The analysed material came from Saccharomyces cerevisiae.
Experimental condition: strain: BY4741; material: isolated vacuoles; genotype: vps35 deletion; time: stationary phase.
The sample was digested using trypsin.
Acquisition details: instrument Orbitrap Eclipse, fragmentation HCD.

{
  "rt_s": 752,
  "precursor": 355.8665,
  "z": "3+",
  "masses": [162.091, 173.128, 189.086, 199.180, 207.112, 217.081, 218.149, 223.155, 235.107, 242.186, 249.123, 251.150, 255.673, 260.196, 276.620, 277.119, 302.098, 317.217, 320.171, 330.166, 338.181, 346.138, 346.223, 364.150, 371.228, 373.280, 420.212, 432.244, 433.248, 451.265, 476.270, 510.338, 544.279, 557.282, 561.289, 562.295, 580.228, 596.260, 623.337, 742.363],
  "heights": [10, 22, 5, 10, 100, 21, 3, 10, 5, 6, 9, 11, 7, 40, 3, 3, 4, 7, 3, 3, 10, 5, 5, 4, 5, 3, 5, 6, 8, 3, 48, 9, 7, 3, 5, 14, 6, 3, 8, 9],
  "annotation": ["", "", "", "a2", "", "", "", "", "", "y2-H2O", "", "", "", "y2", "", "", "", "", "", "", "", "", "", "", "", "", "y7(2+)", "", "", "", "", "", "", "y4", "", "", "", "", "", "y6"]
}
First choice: ILPGQC[Carbamidomethyl]HIK
Est. probability: 0.98
Not ruled out: none close
PTMs: carbamidomethylation on C6; Chemical formula: C47H80N14O12S; Precursor mass error: -2.3 ppm; Share of listed intensity explained: 16%; Backbone bonds with an ion: 4 of 8; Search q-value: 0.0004; Protein: E3 ubiquitin-protein ligase RSP5 (RSP5, P39940); Protein positions: 450-458; Organism: Saccharomyces cerevisiae; Measured neutral mass: 1064.578 Da